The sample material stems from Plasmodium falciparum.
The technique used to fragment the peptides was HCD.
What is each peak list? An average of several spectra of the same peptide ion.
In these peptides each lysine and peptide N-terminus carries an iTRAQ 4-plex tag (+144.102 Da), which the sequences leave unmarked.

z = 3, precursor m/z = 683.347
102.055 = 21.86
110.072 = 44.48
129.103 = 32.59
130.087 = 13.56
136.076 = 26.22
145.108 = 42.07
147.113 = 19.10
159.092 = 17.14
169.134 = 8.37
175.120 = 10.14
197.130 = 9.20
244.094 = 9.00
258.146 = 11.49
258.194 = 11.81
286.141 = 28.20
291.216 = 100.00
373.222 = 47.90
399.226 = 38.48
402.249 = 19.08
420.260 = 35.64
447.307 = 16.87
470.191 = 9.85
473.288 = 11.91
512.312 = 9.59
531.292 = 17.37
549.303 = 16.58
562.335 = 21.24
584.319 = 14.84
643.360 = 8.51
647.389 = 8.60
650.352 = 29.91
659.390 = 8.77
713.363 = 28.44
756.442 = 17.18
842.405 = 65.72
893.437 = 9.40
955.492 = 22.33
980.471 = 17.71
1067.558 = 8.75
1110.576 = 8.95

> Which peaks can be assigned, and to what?
y1 +K 291.22
y2 +E 420.26
y3 +E 549.30
y4 +T 650.35
y6 +NE 893.44
y7 +S 980.47
b1 +L 258.19
b2 +D 373.22
b4 +PN 584.32
b5 +E 713.36
b6 +E 842.41
b7 +I 955.49
y2-H2O 402.25
y3-H2O 531.29
internal NE 244.09
internal PNEE 470.19
immonium E 102.06
whole tag 145.11

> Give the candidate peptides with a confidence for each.
LDPNEEILSNETEEK [firm, 99%]

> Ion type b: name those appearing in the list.
b1, b2, b4, b5, b6 and b7.